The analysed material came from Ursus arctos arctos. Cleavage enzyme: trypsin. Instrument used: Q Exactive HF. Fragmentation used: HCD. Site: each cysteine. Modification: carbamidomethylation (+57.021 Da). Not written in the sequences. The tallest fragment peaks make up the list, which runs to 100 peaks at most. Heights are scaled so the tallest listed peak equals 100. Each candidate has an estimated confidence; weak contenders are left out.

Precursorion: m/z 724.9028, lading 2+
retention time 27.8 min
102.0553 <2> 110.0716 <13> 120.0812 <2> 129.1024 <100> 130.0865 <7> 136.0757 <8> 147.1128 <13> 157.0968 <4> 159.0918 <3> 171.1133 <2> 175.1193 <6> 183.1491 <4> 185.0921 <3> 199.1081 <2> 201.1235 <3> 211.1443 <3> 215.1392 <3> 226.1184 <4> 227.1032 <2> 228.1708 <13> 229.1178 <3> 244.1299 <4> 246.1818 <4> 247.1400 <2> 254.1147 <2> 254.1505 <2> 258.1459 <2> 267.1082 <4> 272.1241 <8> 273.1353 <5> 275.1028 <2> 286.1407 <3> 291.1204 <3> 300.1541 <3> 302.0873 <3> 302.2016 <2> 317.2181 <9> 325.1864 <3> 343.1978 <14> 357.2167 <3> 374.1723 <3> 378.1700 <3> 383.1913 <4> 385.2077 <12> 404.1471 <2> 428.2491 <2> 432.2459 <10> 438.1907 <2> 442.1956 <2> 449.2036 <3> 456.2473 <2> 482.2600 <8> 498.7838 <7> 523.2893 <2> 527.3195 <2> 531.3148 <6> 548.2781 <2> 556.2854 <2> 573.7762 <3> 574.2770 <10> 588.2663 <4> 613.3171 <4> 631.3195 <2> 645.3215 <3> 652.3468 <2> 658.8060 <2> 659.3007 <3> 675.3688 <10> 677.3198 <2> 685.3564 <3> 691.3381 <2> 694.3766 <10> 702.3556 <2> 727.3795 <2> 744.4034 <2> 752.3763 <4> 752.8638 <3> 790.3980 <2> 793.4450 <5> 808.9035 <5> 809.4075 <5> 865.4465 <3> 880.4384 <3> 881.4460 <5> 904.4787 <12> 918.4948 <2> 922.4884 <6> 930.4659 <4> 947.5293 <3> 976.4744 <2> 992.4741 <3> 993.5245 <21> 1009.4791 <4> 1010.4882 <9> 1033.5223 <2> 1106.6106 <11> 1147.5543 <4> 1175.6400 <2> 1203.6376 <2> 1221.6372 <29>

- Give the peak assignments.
  147.11 (y(1) +K); 246.18 (y(2) +V); 317.22 (y(3) +A); 432.25 (y(4) +D); 531.31 (y(5) +V); 694.38 (y(6) +Y); 793.45 (y(7) +V); 922.49 (y(8) +T[Formyl]); 993.52 (y(9) +A); 1106.61 (y(10) +L); 1221.64 (y(11) +D); 675.37 (y(12)^2 +K); 228.17 (b(2) +VK); 343.20 (b(3) +D); 527.32 (b(5) +LA); 918.49 (b(8) +T[Formyl]VY); 1203.64 (b(11) +VDA); 129.10 (y(1)-H2O); 130.09 (y(1)-NH3); 904.48 (y(8)-H2O); 211.14 (b(2)-NH3); 325.19 (b(3)-H2O); 286.14 (int(VDA)); 300.15 (int(DLA)); 385.21 (int(VDAV)); 428.25 (int(KDLA)); 449.20 (int(YVDA)); 136.08 (imm. Y)

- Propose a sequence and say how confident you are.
  1) VKDLAT[Formyl]VYVDAVK (prob. 90%)

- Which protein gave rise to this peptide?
  Apolipoprotein A-I (APOA1, A0A452S0P0, Ursus americanus), residues 34 to 46; the same sequence is also encoded elsewhere (other genes: 1).